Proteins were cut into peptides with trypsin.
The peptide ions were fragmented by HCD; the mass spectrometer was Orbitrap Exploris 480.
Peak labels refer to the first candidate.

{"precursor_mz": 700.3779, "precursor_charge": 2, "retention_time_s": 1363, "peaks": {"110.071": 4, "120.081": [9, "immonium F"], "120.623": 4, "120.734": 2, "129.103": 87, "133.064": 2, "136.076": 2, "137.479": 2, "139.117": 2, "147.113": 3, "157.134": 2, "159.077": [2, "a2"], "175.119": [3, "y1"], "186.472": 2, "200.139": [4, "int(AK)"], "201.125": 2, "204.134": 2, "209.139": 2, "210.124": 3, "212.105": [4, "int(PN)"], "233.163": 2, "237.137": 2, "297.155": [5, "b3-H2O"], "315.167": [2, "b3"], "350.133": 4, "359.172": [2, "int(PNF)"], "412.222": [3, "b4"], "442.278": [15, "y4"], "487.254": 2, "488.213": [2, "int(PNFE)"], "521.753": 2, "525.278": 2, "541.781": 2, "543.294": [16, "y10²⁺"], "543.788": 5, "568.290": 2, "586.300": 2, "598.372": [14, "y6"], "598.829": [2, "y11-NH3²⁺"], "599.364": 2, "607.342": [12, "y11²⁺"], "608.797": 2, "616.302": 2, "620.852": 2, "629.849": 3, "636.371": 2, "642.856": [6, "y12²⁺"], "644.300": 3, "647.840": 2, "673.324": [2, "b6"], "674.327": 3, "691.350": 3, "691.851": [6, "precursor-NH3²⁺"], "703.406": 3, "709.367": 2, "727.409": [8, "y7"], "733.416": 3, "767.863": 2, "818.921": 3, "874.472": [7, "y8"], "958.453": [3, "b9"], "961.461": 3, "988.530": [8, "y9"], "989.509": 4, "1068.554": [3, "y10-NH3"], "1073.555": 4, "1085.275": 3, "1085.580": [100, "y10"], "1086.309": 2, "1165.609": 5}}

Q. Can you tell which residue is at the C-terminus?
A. R, arginine.

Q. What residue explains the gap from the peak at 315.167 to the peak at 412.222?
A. A difference of 97.055 is observed; it matches proline (P), residue mass 97.053.

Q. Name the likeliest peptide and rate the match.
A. DAKPNFEGVPLGR [firm, 99%]